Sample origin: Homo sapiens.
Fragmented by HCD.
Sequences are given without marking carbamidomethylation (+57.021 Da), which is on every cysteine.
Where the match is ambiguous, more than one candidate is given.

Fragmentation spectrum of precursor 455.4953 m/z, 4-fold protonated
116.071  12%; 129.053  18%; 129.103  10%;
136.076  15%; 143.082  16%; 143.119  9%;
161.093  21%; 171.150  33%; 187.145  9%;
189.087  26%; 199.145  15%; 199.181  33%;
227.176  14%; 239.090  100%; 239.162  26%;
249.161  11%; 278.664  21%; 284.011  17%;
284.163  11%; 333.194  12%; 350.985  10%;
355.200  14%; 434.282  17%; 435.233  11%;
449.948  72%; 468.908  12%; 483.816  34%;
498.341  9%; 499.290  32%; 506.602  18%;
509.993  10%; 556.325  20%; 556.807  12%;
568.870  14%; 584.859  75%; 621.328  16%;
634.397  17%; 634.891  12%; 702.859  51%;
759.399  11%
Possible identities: {"STIIYEDPQHHPLLR": "99%"}
PTMs: none
Theoretical neutral mass: 1817.9424 Da
From protein: DDB1- and CUL4-associated factor 7 (DCAF7, P61962)
Precursor neutral mass: 1817.952 Da
Annotated peaks:
Imm-Y	136.076
a2	161.093
b2	189.087
b3-H2O	284.163
y8^3	333.194
y11^3	468.908
y4	498.341
y8^2	499.290
y12^3	506.602
y9^2	556.807
y10^2	621.328
y11^2	702.859
y12^2	759.399